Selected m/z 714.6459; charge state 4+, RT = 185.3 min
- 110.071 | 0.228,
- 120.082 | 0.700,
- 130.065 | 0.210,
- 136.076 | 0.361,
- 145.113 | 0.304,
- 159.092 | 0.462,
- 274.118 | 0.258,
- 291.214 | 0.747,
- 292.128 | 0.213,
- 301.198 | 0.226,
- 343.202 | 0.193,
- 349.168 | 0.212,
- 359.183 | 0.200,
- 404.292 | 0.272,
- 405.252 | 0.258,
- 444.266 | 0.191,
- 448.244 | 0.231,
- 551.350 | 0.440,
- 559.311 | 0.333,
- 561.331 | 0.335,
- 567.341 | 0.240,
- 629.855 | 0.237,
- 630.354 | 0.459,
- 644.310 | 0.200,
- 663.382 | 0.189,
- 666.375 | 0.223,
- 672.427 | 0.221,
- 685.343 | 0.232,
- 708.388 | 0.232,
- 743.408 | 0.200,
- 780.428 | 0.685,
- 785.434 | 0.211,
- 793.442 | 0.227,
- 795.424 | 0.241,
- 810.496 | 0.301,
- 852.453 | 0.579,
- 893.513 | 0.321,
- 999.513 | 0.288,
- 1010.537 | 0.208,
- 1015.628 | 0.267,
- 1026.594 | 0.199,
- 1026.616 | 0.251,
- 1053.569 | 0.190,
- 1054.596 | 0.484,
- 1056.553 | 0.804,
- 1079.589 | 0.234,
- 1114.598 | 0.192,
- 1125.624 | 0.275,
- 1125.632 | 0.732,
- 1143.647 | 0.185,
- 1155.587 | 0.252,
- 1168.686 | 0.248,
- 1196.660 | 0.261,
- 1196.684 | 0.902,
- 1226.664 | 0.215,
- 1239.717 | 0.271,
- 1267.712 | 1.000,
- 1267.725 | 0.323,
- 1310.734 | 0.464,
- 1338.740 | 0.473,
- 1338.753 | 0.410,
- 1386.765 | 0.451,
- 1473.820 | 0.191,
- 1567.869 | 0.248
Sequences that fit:
1. (+144.10)-LGLRPEPFAAAAYQFWLGGDFIK(+144.10)	98%
Molecular formula: C133[13C]6H203N31[15N]2O32
Bonds covered: 13 of 22
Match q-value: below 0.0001
Protein's organism: Acidithiobacillus ferrooxidans
Observed mass: 2854.554 Da
Assignments: y1 at 291.214, y2 at 404.292, y4 at 666.375, y6 at 780.428, y7 at 893.513, y8 at 1079.589, y9 at 1226.664, b6 at 810.496, b8 at 1054.596, b9 at 1125.632, b10 at 1196.684, b11 at 1267.725, b12 at 1338.753, a8 at 1026.616, a10 at 1168.686, a11 at 1239.717, imm(F) at 120.082, imm(Y) at 136.076, imm(W) at 159.092
Likely co-fragmented peptide: (+144.10)-VVTDALK(+144.10)AGDQVTLVGFGSFLVSSR (4+), giving y4 at 448.244, y5 at 561.331, b5 at 630.354, y7 at 795.424, y8 at 852.453, y9 at 999.513, b7 at 1015.628, b11 at 1386.765

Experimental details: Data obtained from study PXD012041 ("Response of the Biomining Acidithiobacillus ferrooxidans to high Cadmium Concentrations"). Sample: Acidithiobacillus ferrooxidans ATCC 53993. Recorded for this sample: strain: ATCC 53993; material: cells; itraq mix: control (114), adapted to 100 mM CdSO4 (115), 60 min shock in 75 mM CdSO4 (116). Proteolysis was carried out with trypsin. Acquired on TripleTOF 5600.